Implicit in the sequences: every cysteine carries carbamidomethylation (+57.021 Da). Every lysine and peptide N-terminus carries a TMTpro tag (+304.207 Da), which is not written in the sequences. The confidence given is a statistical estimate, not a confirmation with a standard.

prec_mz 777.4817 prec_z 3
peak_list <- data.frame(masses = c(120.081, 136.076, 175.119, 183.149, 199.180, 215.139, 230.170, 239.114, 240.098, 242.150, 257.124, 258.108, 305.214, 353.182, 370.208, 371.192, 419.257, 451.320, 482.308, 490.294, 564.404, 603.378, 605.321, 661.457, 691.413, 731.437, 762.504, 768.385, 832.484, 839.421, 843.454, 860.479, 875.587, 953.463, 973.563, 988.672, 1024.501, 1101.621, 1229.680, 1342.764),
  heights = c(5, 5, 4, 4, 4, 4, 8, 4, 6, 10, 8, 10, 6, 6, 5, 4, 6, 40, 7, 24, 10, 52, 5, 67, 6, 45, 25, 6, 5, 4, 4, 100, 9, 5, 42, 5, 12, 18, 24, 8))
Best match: NALQELQQIIITPIK (near certain, 99%)
Matched intensity: 87%
From protein: Protein Smaug homolog 2 (Samd4b, Q80XS6)
Residues: 378-392
Organism: Mus musculus
Observed mass: 2329.423 Da
Interpreted peaks: 860.479 b(5) | 661.457 y(3) | 603.378 b(3) | 731.437 b(4) | 973.563 b(6) | 451.320 y(1) | 762.504 y(4) | 1229.680 b(8) | 490.294 b(2) | 1101.621 b(7) | 258.108 int QE | 564.404 y(2) | 242.150 int LQ | 875.587 y(5) | 257.124 int QQ | 1342.764 b(9) | 305.214 whole tag | 353.182 int LQE-H2O | 419.257 b(1) | 240.098 int QE-H2O | 988.672 y(6) | 832.484 a(5) | 370.208 int LQQ | 843.454 b(5)-NH3 | 371.192 int LQE | 215.139 int IT
Probably co-isolated: ANDYANAVLQALSNVPPLR, 3+, precursor 777.43. Ions: 175.119 y(1) | 482.308 y(4) | 605.321 b(3) | 768.385 b(4) | 839.421 b(5) | 953.463 b(6) | 1024.501 b(7)

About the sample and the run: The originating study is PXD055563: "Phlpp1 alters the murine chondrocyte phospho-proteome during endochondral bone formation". Source species: Mus musculus. The enzyme used for digestion was trypsin. Spectra from Orbitrap Fusion Lumos.